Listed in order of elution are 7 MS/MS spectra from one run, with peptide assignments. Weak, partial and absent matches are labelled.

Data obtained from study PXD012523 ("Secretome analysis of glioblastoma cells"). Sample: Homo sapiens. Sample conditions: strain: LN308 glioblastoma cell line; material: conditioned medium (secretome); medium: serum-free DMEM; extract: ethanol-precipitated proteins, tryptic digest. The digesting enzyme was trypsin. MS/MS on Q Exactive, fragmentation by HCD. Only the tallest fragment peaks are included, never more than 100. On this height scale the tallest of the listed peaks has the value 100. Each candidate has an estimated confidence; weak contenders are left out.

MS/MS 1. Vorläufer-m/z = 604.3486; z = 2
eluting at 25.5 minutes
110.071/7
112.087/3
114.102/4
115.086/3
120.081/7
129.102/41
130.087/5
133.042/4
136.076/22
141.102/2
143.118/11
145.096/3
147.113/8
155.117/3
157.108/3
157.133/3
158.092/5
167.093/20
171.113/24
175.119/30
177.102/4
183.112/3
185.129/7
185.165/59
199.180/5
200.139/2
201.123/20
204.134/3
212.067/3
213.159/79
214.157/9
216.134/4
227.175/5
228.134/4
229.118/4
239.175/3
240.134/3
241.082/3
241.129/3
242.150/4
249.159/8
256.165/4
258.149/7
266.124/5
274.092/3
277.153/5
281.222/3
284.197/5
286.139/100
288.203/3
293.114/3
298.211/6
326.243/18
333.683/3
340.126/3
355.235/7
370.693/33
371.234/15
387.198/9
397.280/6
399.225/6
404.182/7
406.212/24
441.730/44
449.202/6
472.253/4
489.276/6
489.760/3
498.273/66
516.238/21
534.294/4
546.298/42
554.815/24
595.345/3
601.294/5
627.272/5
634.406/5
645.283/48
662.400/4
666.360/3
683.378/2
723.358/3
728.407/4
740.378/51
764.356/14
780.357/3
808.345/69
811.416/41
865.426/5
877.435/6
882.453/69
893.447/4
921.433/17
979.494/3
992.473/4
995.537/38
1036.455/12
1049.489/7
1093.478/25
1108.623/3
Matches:
* VLIAAH[Carbamidomethyl]GNSLR [moderate, 75%]
Assigned peaks: {"110.071": "H immonium", "112.087": "R-NH3 immonium", "157.108": "y1-H2O", "157.133": "int. IA-CO", "158.092": "y1-NH3", "175.119": "y1", "183.112": "int. SL-H2O", "185.129": "int. IA", "185.165": "a2", "199.180": "int. LI-CO", "201.123": "int. SL", "213.159": "b2", "227.175": "int. LI", "256.165": "int. IAA", "266.124": "int. AH[Carbamidomethyl]", "288.203": "y2", "298.211": "int. LIA", "326.243": "b3", "370.693": "y6^2", "397.280": "b4", "406.212": "y7^2", "441.730": "y8^2", "472.253": "y4-NH3", "489.276": "y4", "489.760": "y9-NH3^2", "498.273": "y9^2", "546.298": "y5", "554.815": "y10^2", "595.345": "precursor-H2O^2", "634.406": "a6", "662.400": "b6", "723.358": "y6-NH3", "740.378": "y6", "811.416": "y7", "865.426": "y8-NH3", "882.453": "y8", "995.537": "y9", "1108.623": "y10"}

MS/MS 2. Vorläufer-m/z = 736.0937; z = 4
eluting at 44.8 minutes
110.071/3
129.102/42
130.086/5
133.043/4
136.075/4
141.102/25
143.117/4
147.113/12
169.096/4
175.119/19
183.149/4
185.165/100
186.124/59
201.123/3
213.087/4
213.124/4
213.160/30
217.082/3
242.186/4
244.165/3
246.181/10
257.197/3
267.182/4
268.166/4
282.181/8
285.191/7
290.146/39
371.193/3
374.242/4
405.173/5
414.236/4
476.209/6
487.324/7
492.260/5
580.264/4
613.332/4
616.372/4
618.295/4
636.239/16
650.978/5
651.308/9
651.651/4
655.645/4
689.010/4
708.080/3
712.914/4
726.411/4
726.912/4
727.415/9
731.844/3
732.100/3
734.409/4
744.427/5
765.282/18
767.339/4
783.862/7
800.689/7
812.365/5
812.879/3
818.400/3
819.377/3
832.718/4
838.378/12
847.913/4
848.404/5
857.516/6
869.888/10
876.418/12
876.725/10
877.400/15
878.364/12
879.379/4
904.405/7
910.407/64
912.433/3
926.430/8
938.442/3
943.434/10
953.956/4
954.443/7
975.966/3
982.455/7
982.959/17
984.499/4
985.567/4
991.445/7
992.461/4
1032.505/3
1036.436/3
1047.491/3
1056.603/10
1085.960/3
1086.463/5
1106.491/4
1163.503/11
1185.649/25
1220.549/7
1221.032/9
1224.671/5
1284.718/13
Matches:
* LVTDLTKVHKEC[Carbamidomethyl]C[Carbamidomethyl]H[Carbamidomethyl]GDLLEC[Carbamidomethyl]ADDR [very low, 30%]
* LVTDLTKVH[Carbamidomethyl]KEC[Carbamidomethyl]C[Carbamidomethyl]HGDLLEC[Carbamidomethyl]ADDR [very low, 30%]
* LVTDLTKVHK[Carbamidomethyl]EC[Carbamidomethyl]C[Carbamidomethyl]HGDLLEC[Carbamidomethyl]ADDR [very low, 10%]
These differ only in where the modification sits.
Assigned peaks (best match): {"110.071": "H immonium", "133.043": "C(cam) immonium", "175.119": "y1", "185.165": "a2", "201.123": "int. VT", "213.160": "b2", "217.082": "int. TD", "290.146": "y2", "405.173": "y3", "476.209": "y4", "636.239": "y5", "650.978": "b16^3", "651.308": "b16^3 13C", "731.844": "precursor-NH3^4", "732.100": "precursor-NH3^4 13C", "765.282": "y6", "800.689": "y19^3", "838.378": "y20^3", "876.725": "y21^3", "878.364": "y7", "910.407": "y22^3", "943.434": "y23^3", "975.966": "b16^2", "991.445": "y8", "1032.505": "b17^2", "1036.436": "y16^2", "1085.960": "y17^2", "1086.463": "y17^2 13C", "1106.491": "y9", "1163.503": "y10"}

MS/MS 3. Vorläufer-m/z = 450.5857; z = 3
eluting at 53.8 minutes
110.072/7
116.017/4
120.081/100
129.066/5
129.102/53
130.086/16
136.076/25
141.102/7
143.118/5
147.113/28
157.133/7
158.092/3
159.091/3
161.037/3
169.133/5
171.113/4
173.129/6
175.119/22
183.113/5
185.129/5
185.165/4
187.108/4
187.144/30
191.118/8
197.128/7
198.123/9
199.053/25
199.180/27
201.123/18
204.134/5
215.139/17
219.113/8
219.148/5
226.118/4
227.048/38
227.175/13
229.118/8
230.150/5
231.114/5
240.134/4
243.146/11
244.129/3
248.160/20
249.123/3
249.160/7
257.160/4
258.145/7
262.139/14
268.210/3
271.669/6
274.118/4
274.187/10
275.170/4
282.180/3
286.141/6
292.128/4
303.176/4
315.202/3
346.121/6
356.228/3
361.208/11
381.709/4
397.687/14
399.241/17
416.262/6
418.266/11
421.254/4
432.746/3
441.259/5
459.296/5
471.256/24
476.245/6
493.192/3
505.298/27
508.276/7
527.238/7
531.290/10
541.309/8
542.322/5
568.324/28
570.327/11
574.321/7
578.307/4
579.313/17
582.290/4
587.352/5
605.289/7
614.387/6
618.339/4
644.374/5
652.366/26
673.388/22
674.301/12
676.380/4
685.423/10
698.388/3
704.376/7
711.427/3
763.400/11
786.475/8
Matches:
* [Carbamidomethyl]-GKLDVQFSGLTK [moderate, 65%]
* GK[Carbamidomethyl]LDVQFSGLTK [very low, 10%]
These differ only in where the modification sits.
Assigned peaks (best match): {"120.081": "F immonium", "129.102": "y1-H2O", "130.086": "y1-NH3", "147.113": "y1", "201.123": "y4-NH3^2", "226.118": "b2-NH3", "230.150": "y2-H2O", "240.134": "int. SGL-H2O", "243.146": "b2", "248.160": "y2", "258.145": "int. SGL", "274.118": "int. FSG-H2O", "292.128": "int. FSG", "356.228": "b3", "381.709": "y7-H2O^2", "418.266": "y4", "471.256": "b4", "505.298": "y5", "570.327": "b5", "652.366": "y6", "698.388": "b6", "763.400": "y7-NH3"}

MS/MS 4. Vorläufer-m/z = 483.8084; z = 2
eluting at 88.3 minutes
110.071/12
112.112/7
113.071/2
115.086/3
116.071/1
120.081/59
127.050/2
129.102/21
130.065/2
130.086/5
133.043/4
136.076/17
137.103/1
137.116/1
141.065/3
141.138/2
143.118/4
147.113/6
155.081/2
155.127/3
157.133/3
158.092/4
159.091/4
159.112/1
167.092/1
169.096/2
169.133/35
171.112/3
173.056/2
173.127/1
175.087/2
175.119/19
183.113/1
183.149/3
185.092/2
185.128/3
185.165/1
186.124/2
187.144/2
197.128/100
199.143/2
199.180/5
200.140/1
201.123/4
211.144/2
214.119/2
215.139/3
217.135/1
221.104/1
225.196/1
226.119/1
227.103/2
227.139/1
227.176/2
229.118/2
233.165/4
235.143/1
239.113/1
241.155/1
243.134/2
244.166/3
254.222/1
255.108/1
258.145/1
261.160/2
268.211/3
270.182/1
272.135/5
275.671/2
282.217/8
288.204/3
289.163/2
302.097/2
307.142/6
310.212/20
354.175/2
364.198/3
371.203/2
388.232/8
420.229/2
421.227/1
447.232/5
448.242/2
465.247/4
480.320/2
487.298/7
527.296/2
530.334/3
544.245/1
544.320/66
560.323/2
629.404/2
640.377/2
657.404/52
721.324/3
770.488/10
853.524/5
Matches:
* [Delta:H(2)C(2)]-LGIIGVVNR [moderate, 75%]
Assigned peaks: {"112.112": "a1", "143.118": "int. GI-CO", "158.092": "y1-NH3", "169.133": "a2", "171.112": "int. GI", "175.119": "y1", "186.124": "int. VN-CO", "197.128": "b2", "199.143": "int. VV", "199.180": "int. II-CO", "214.119": "int. VN", "227.176": "int. II", "270.182": "int. IGV", "272.135": "y2-NH3", "282.217": "a3", "289.163": "y2", "310.212": "b3", "371.203": "y3-NH3", "388.232": "y3", "480.320": "b5", "487.298": "y4", "527.296": "y5-NH3", "544.320": "y5", "640.377": "y6-NH3", "657.404": "y6", "770.488": "y7"}

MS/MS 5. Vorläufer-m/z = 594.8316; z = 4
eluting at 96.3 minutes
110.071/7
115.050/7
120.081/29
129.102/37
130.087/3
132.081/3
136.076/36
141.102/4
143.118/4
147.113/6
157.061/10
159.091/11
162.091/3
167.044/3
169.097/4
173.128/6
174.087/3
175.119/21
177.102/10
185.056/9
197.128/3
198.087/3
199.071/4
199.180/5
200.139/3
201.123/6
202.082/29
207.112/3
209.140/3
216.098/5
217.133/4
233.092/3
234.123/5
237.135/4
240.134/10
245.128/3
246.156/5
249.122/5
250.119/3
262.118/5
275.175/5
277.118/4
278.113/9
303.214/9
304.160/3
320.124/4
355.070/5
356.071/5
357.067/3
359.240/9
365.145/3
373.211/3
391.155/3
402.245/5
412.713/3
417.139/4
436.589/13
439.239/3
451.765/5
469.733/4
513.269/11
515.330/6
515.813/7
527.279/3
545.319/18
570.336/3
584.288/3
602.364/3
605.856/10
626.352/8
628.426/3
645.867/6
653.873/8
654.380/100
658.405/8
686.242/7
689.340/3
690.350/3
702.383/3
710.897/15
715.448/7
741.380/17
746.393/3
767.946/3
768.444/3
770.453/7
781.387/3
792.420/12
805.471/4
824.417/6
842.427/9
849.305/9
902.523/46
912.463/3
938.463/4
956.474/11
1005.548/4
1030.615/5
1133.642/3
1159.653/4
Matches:
* [Delta:H(2)C(2)]-PFLELDTNLPANRVPAGLEKR [moderate, 75%]
Assigned peaks: {"120.081": "F immonium", "175.119": "y1", "303.214": "y2", "436.589": "y12^3", "439.239": "int. PANR", "513.269": "b4", "570.336": "y10^2", "602.364": "y5", "605.856": "y11^2", "626.352": "b5", "645.867": "y12-NH3^2", "654.380": "y12^2", "741.380": "b6", "767.946": "y14^2", "768.444": "y14^2 13C", "770.453": "y7", "824.417": "b7-H2O", "842.427": "b7", "938.463": "b8-H2O", "956.474": "b8"}

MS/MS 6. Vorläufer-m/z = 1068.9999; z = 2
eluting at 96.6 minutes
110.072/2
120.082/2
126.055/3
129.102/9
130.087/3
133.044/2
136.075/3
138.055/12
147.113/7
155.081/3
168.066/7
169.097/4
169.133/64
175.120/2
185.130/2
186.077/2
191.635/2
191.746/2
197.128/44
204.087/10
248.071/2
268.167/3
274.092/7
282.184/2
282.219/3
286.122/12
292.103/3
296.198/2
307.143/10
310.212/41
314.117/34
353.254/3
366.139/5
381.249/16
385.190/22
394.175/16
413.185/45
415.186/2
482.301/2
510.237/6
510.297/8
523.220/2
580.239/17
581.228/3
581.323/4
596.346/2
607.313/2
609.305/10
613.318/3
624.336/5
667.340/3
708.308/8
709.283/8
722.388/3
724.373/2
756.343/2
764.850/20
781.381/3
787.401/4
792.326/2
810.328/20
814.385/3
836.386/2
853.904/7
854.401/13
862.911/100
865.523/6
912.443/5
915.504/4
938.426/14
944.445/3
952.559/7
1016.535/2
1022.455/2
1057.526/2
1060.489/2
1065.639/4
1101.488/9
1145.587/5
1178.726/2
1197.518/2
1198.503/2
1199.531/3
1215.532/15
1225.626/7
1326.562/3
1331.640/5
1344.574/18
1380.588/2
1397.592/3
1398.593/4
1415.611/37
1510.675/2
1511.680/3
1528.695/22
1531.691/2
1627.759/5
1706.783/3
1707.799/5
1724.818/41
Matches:
* C[Pyro-carbamidomethyl]GLVPVLAENYKTEGESC[Carbamidomethyl]K [moderate, 70%]
Assigned peaks: {"129.102": "y1-H2O", "130.087": "y1-NH3", "133.044": "C(cam) immonium", "136.075": "Y immonium", "147.113": "y1", "169.133": "int. VP-CO", "185.130": "int. LA", "197.128": "int. VP", "248.071": "int. SC[Carbamidomethyl]", "286.122": "a3", "296.198": "int. VPV", "307.143": "y2", "310.212": "int. LVP", "314.117": "b3", "381.249": "int. PVLA", "385.190": "a4", "394.175": "y3", "413.185": "b4", "510.237": "b5", "523.220": "y4", "580.239": "y5", "609.305": "b6", "624.336": "int. PVLAEN", "708.308": "y12^2", "709.283": "y6", "722.388": "b7", "756.343": "y13-NH3^2", "764.850": "y13^2", "792.326": "y7-H2O", "810.328": "y7", "814.385": "y14^2", "853.904": "y15-H2O^2", "854.401": "y15-NH3^2", "862.911": "y15^2", "912.443": "y16^2", "938.426": "y8", "1060.489": "precursor-NH3^2", "1101.488": "y9", "1197.518": "y10-H2O", "1198.503": "y10-NH3", "1215.532": "y10", "1326.562": "y11-H2O", "1344.574": "y11", "1397.592": "y12-H2O", "1398.593": "y12-NH3", "1415.611": "y12", "1510.675": "y13-H2O", "1511.680": "y13-NH3", "1528.695": "y13", "1627.759": "y14", "1707.799": "y15-NH3", "1724.818": "y15"}

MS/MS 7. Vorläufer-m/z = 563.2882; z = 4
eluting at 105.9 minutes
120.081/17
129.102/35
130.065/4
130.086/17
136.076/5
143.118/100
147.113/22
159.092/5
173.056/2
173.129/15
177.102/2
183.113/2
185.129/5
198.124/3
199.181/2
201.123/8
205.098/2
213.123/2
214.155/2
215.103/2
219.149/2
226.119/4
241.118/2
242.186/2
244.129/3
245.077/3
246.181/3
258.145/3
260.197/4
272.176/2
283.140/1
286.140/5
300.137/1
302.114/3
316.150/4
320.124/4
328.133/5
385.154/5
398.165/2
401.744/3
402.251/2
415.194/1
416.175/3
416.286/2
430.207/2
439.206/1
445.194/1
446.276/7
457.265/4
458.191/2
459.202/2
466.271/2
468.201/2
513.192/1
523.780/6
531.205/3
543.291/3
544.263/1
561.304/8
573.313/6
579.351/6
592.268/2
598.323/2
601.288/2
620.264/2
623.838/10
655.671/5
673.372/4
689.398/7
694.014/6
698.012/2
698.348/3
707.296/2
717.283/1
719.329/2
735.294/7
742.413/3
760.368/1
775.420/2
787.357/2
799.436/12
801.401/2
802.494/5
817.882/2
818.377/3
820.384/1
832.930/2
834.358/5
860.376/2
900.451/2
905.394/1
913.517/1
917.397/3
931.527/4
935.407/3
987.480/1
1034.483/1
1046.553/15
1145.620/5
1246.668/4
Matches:
* [Carbamidomethyl]-IDGDKDGFVTVDELKDWIK [moderate, 80%]
Assigned peaks: {"120.081": "F immonium", "129.102": "y1-H2O", "130.086": "y1-NH3", "143.118": "a1", "147.113": "y1", "159.092": "W immonium", "173.056": "int. DG", "173.129": "int. VT-CO", "177.102": "int. GF-CO", "183.113": "int. VT-H2O", "201.123": "int. VT", "205.098": "int. GF", "215.103": "int. VD", "242.186": "y2-H2O", "244.129": "int. DK", "245.077": "int. DE", "258.145": "a2", "260.197": "y2", "286.140": "b2", "302.114": "int. DW", "316.150": "int. TVD", "320.124": "int. DGF", "401.744": "y6^2", "415.194": "int. DWI", "416.175": "int. DGDK", "430.207": "int. KDW", "445.194": "int. TVDE", "446.276": "y3", "457.265": "y7-H2O^2", "458.191": "b4", "466.271": "y7^2", "523.780": "y8^2", "543.291": "y4-H2O", "561.304": "y4", "573.313": "y9^2", "598.323": "y15^3", "623.838": "y10^2", "655.671": "y17^3", "673.372": "y11^2", "689.398": "y5", "694.014": "y18^3", "775.420": "y13^2", "832.930": "y14^2", "905.394": "b8", "913.517": "y7-H2O", "931.527": "y7", "1046.553": "y8", "1145.620": "y9", "1246.668": "y10"}